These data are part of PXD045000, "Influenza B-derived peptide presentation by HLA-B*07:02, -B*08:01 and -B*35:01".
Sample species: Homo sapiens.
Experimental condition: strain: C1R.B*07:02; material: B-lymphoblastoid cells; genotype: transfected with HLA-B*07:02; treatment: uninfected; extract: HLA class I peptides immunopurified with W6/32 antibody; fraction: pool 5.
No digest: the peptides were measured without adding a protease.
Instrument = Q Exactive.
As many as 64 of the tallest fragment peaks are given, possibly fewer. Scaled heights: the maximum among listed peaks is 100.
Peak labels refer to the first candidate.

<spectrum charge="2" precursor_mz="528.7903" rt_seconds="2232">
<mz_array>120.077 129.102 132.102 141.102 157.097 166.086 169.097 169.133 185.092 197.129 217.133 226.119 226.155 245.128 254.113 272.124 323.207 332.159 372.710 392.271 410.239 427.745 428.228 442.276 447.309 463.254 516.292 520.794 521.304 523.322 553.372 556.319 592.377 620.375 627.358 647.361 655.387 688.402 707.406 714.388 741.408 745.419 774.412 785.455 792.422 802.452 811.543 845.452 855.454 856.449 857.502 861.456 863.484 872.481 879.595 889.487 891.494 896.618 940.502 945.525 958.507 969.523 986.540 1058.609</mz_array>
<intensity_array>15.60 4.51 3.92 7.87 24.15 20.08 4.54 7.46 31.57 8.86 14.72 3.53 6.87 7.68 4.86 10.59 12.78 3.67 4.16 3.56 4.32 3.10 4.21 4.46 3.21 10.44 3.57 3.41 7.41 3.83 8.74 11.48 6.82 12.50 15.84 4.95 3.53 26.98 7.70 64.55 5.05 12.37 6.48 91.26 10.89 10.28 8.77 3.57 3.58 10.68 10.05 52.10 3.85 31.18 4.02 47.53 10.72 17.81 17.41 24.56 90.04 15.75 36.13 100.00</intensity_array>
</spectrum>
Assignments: 157.097 = a2, 166.086 = y1, 185.092 = b2, 254.113 = b3-H2O, 272.124 = b3, 323.207 = int(PPK), 410.239 = int(SPPK), 427.745 = y8-H2O^2, 463.254 = y4, 521.304 = int(PPKPT), 523.322 = int(PKPTV), 620.375 = int(PPKPTV), 688.402 = y6, 774.412 = b8-H2O, 785.455 = y7, 792.422 = b8, 855.454 = y8-NH3, 872.481 = y8, 891.494 = b9
ID: SPSPPKPTVF
Confidence in the match: confident, 99%
Lower-ranked matches: none
Modified residues: none
Bond coverage: 6 of 9
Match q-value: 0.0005
Species: Homo sapiens
Precursor neutral mass: 1055.566 Da
Stretches of unproven order: S1-P2, P5-K6, P7-T8